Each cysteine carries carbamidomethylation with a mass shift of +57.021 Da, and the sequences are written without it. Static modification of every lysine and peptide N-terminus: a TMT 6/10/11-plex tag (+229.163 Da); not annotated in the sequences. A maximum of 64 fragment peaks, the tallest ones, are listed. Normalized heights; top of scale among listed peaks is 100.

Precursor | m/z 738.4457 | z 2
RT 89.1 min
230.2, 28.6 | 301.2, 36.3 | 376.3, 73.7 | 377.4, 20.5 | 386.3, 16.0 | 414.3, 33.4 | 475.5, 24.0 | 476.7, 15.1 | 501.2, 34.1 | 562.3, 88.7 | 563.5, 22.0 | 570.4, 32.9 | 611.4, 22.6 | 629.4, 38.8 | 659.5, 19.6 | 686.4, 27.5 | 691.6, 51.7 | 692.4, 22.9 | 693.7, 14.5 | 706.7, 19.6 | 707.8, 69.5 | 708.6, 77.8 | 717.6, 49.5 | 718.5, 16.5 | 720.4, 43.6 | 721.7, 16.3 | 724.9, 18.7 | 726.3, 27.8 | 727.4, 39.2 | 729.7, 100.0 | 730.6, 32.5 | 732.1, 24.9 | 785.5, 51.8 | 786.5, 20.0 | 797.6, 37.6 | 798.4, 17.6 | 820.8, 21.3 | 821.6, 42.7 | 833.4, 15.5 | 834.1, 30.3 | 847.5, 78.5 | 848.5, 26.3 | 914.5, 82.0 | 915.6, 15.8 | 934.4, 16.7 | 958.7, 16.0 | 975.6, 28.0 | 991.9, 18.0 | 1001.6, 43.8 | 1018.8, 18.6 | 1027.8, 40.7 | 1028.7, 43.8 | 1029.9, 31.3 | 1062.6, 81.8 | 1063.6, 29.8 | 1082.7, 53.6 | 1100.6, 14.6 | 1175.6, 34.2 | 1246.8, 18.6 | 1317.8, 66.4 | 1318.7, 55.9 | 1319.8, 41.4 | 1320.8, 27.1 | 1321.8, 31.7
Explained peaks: {"y1": 376.3, "y2": 475.5, "y3": 562.3, "y4": 691.6, "y6": 847.5, "y7": 975.6, "y8": 1062.6, "y9": 1175.6, "b1": 301.2, "b2": 414.3, "b3": 501.2, "b4": 629.4, "b5": 686.4, "b6": 785.5, "b7": 914.5, "b8": 1001.6, "b9": 1100.6, "b4-H2O": 611.4, "a2": 386.3, "precursor-H2O^2": 729.7, "y1 13C": 377.4, "y3 13C": 563.5, "y4 13C": 692.4, "b6 13C": 786.5, "y6 13C": 848.5, "b7 13C": 915.6, "y8 13C": 1063.6}
Candidate peptides:
1. ALSQGVESVK (confidence 99%)
PTMs: only the fixed ones; Molecular formula: C59[13C]8H116N14[15N]2O20; Calculated mass: 1474.8761 Da; Precursor mass error: +0.5 ppm; Intensity explained: 48%; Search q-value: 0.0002; From protein: Mitochondrial import inner membrane translocase subunit TIM44 (TIMM44, O43615); Protein positions: 178-187; Organism: Homo sapiens; Neutral mass: 1474.877 Da; Stretches of unproven order: none

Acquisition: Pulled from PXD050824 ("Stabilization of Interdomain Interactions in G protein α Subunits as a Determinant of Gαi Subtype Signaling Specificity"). Derived from Homo sapiens. Digest: trypsin. The measurements used Orbitrap Fusion as the mass spectrometer and CID for fragmentation. Expect fragment mass errors of up to 0.5 m/z.